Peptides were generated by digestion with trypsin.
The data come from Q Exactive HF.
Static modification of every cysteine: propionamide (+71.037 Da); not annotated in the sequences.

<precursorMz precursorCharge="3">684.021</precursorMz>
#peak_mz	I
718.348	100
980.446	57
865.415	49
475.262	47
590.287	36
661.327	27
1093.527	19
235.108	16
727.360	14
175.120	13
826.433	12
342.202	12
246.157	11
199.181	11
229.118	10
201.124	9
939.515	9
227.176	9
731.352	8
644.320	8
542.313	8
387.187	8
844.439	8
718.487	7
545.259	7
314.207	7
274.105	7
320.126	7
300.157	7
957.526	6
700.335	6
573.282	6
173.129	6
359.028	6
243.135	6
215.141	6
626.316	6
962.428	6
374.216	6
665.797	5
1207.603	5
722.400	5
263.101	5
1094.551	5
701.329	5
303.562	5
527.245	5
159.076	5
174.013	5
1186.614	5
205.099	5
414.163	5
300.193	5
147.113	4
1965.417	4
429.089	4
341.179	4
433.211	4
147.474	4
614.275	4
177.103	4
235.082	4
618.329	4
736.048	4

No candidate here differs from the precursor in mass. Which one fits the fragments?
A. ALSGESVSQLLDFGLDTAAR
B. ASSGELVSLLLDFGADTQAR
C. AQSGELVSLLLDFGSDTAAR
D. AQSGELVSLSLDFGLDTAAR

B, that is, ASSGELVSLLLDFGADTQAR.

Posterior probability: 0.99
Peak labels:
m/z 175.120: y(1)
m/z 246.157: y(2)
m/z 374.216: y(3)
m/z 475.262: y(4)
m/z 590.287: y(5)
m/z 661.327: y(6)
m/z 718.348: y(7)
m/z 865.415: y(8)
m/z 433.211: y(8)^2+
m/z 980.446: y(9)
m/z 1093.527: y(10)
m/z 159.076: b(2)
m/z 545.259: b(6)
m/z 644.320: b(7)
m/z 731.352: b(8)
m/z 844.439: b(9)
m/z 957.526: b(10)
m/z 700.335: y(7)-18
m/z 701.329: y(7)-17
m/z 962.428: y(9)-18
m/z 414.163: b(5)-18
m/z 527.245: b(6)-18
m/z 626.316: b(7)-18
m/z 826.433: b(9)-18
m/z 939.515: b(10)-18
m/z 173.129: internal-SL-28
m/z 177.103: internal-FG-28
m/z 199.181: internal-LL-28
m/z 201.124: internal-SL
m/z 205.099: internal-FG
m/z 215.141: internal-EL-28
m/z 227.176: internal-LL
m/z 229.118: internal-LD
m/z 235.108: internal-DF-28
m/z 243.135: internal-EL
m/z 263.101: internal-DF
m/z 274.105: internal-SGE
m/z 300.157: internal-GEL
m/z 300.193: internal-LVS
m/z 314.207: internal-SLL
m/z 320.126: internal-DFG
m/z 342.202: internal-ELV
m/z 387.187: internal-SGEL